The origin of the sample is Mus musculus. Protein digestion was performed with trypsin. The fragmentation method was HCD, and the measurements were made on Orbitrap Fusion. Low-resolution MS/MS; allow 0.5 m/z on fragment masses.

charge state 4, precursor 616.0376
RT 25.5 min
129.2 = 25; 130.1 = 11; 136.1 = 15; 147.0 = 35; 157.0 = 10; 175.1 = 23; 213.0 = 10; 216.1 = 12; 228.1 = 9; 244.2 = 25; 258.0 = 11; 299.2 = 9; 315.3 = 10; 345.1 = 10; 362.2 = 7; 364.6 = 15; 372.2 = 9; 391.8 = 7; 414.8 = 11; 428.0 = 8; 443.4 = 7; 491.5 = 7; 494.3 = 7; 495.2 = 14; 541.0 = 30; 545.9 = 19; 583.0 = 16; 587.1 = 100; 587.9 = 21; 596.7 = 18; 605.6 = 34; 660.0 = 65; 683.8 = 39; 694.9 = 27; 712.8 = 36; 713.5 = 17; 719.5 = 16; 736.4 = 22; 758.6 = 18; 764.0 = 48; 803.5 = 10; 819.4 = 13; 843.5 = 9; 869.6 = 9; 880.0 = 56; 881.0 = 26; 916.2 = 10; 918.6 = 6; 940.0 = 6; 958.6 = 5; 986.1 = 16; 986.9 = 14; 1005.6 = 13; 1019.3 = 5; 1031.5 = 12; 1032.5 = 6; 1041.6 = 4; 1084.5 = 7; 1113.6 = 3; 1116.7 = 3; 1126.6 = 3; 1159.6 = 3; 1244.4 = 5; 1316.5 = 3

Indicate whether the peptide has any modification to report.
No, none.

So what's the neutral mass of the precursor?
Take the m/z, subtract 1.00728, multiply what remains by 4, and you get 2460.121 Da.

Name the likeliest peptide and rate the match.
SSTSQPDPRTETSEDDLGDKAPK
Probability: 99%

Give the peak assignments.
y1 147.0
y2 244.2
y3 315.3
y4 443.4
y8 843.5
y9 958.6
y16^2 880.0
y16^3 587.1
y18^2 986.1
b2 175.1
y1-H2O 129.2
y20-H2O^2 1084.5
b2-H2O 157.0
b3-H2O 258.0
b4-H2O 345.1

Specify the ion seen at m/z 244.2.
The ion at m/z 244.2 is y2, corresponding to the last 2 residues (PK), charge 1+.